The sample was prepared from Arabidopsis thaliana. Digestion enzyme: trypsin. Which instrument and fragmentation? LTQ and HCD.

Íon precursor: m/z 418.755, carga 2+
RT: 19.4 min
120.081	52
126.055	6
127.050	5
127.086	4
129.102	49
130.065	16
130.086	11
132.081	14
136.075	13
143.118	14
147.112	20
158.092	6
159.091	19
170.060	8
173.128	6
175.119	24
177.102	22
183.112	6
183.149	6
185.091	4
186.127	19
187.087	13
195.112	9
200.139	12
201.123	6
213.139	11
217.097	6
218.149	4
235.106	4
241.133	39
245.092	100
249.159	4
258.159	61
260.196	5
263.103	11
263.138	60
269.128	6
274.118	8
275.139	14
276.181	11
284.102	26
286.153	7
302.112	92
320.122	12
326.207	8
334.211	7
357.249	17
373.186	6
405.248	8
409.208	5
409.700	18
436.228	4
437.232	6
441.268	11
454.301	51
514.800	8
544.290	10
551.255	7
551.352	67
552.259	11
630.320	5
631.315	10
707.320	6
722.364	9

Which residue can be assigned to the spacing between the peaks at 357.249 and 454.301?
A difference of 97.052 is observed; it matches proline (P), residue mass 97.053.

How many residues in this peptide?
Length: 7 residues.

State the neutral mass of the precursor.
Result 835.495 Da; calc: (m/z − 1.00728) × 2.

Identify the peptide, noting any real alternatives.
WVPPPIK - firm

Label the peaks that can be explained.
y(1)-H2O 129.102, y(1)-NH3 130.086, y(1) 147.112, W immonium 159.091, a(2) 258.159, y(2) 260.196, y(5)++ 276.181, b(2) 286.153, y(3) 357.249, PPPI internal 405.248, y(4) 454.301, y(5) 551.352

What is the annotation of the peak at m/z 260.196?
At m/z 260.196: y(2), corresponding to the last 2 residues (IK), charge 1+.

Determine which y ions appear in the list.
y1, y2, y3, y4 and y5.

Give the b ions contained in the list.
b2.

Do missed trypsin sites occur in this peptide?
No, none.